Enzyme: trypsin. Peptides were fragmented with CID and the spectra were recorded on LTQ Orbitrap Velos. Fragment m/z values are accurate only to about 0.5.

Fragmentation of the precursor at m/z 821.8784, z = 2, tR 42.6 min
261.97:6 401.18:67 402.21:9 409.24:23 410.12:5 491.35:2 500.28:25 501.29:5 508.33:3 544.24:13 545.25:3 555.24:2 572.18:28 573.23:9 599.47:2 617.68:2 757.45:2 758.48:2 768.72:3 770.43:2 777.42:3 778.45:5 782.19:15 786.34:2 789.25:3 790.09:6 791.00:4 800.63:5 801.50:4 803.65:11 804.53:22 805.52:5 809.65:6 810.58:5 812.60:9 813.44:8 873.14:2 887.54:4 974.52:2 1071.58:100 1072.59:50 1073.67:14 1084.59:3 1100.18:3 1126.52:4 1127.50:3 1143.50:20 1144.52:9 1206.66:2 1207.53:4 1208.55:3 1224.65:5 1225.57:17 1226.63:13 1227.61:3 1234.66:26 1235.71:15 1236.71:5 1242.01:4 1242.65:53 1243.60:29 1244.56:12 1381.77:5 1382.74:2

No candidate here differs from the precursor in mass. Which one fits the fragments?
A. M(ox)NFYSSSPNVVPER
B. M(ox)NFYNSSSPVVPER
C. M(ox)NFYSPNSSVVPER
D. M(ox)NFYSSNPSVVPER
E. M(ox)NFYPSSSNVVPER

Option E: M(ox)NFYPSSSNVVPER.

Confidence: secure, 99%
Labelled peaks:
  1071.58 y10
  401.18 y3
  1242.65 b11
  1072.59 y10 isotope
  1243.60 b11 isotope
  572.18 b4
  1234.66 y11
  500.28 y4
  409.24 b3
  1143.50 b10
  1225.57 b11-NH3
  1235.71 y11 isotope
  1226.63 b11-NH3 isotope
  544.24 a4
  573.23 b4 isotope
  402.21 y3 isotope
  1144.52 b10 isotope
  261.97 b2
  501.29 y4 isotope
  1224.65 b11-H2O
  1381.77 y12
  410.12 b3 isotope
  1126.52 b10-NH3
  887.54 y8
  1127.50 b10-NH3 isotope
  555.24 b4-NH3
  974.52 y9
  1382.74 y12 isotope
  599.47 y5